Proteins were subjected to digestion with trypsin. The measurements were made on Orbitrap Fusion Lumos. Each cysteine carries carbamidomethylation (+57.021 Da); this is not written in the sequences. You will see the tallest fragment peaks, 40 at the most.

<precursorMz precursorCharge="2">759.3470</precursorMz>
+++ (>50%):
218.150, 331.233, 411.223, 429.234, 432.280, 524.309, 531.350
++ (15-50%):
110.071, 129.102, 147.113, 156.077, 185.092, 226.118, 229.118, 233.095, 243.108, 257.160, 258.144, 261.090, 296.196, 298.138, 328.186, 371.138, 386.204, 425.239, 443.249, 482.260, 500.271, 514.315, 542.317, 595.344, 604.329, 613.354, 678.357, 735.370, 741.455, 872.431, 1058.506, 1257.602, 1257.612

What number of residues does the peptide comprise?
It has 13 residues.

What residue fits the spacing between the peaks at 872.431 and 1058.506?
The peaks are 186.075 apart, matching tryptophan (W) with residue mass 186.079.

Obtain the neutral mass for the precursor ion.
Using (m/z − 1.00728) × 2, the mass is 1516.679 Da.

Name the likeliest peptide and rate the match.
EMAGAWHMTVEQK
Probability: 99%

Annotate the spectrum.
147.113 is y1, 604.329 is y5, 735.370 is y6, 872.431 is y7, 1058.506 is y8, 1257.602 is y11, 261.090 is b2, 129.102 is y1-H2O, 257.160 is y2-H2O, 258.144 is y2-NH3, 386.204 is y3-H2O, 371.138 is b4-H2O, 233.095 is a2, 110.071 is imm(H)

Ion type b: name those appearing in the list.
b2.